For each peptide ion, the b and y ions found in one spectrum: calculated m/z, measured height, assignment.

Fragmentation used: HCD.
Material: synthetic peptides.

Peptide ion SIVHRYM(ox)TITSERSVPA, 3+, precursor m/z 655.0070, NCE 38
187.108 999 y2
201.123 689 b2
297.180 20 b5++
300.192 30 b3
378.711 60 b6++
437.251 30 b4
452.229 140 b7++
502.753 60 b8++
529.309 150 y5
559.295 30 b9++
593.352 70 b5
653.335 10 b11++
658.352 90 y6
717.856 10 b12++
745.384 280 y7
756.415 50 b6
763.885 160 y13++
795.906 30 b13++
832.415 260 y14++
839.422 60 b14++
846.432 659 y8
881.949 260 y15++
959.516 150 y9
1004.498 20 b8
1060.563 80 y10
1370.662 20 y12

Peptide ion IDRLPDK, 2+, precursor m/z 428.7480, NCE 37
147.113 500 y1
229.118 80 b2
262.140 180 y2
298.182 20 b5++
314.692 100 y5++
359.193 290 y3
372.206 30 y6++
385.219 999 b3
472.277 40 y4
498.303 360 b4
595.356 30 b5
628.378 280 y5
710.383 609 b6
743.405 699 y6

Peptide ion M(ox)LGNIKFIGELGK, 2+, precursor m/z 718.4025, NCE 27
147.113 200 y1
204.134 360 y2
261.127 609 b2
317.218 350 y3
318.148 270 b3
446.261 110 y4
503.282 779 y5
559.832 70 y10++
588.343 470 y11++
616.366 240 y6
644.885 100 y12++
673.370 220 b6
763.435 589 y7
820.439 100 b7
933.523 190 b8
1004.614 170 y9
1118.657 190 y10
1175.678 999 y11
1232.671 220 b11
1288.762 120 y12

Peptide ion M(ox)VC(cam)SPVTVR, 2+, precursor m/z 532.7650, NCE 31
175.119 120 y1
247.111 180 b2
274.187 30 y2
286.182 40 y5++
375.235 90 y3
407.142 130 b3
409.713 30 y7++
459.247 10 y8++
474.303 30 y4
494.174 10 b4
571.356 390 y5
658.388 420 y6
818.419 999 y7
917.487 80 y8

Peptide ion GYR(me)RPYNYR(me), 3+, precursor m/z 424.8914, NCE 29
189.135 729 y1
221.092 100 b2
274.159 659 b4++
352.198 480 y2
363.682 270 y5++
391.209 120 b3
404.217 60 b6++
441.733 629 y6++
461.238 460 b7++
466.241 999 y3
542.770 230 b8++
629.304 370 y4
726.357 939 y5